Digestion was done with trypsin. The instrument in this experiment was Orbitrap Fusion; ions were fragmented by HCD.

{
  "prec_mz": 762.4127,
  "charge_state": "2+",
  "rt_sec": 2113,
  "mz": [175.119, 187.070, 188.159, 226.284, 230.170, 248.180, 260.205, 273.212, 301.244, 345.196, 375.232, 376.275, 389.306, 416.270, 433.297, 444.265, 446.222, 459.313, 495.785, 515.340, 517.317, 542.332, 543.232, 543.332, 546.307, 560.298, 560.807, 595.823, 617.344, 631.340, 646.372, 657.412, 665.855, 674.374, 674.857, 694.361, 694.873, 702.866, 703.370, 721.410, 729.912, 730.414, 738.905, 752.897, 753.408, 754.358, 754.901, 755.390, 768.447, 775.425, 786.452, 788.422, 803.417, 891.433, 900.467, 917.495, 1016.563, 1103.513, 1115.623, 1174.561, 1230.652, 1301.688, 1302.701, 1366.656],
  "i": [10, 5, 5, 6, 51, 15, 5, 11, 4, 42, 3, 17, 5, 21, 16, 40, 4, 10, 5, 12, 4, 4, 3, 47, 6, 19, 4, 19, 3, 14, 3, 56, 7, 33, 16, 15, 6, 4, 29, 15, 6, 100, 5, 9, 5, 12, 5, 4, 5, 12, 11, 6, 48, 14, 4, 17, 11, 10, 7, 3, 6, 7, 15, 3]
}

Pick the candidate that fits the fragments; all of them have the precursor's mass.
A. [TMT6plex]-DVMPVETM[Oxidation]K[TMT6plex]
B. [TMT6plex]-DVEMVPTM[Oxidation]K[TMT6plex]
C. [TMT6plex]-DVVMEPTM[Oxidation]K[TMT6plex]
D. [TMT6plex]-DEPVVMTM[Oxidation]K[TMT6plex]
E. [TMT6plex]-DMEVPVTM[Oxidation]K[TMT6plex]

Answer C: [TMT6plex]-DVVMEPTM[Oxidation]K[TMT6plex]. Matched b and y ions by option: 5 for A, 6 for B, 8 for C, 4 for D and 3 for E.

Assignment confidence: 99%
Annotation:
* 230.170 = whole tag
* 345.196 = b1
* 376.275 = y1
* 416.270 = a2
* 444.265 = b2
* 459.313 = y2-CH4SO
* 515.340 = a3
* 543.332 = b3
* 657.412 = y4-CH4SO
* 674.374 = b4
* 721.410 = y4
* 730.414 = precursor-CH4SO++
* 753.408 = precursor-H2O++
* 775.425 = a5
* 786.452 = y5-CH4SO
* 803.417 = b5
* 900.467 = b6
* 917.495 = y6-CH4SO
* 1016.563 = y7-CH4SO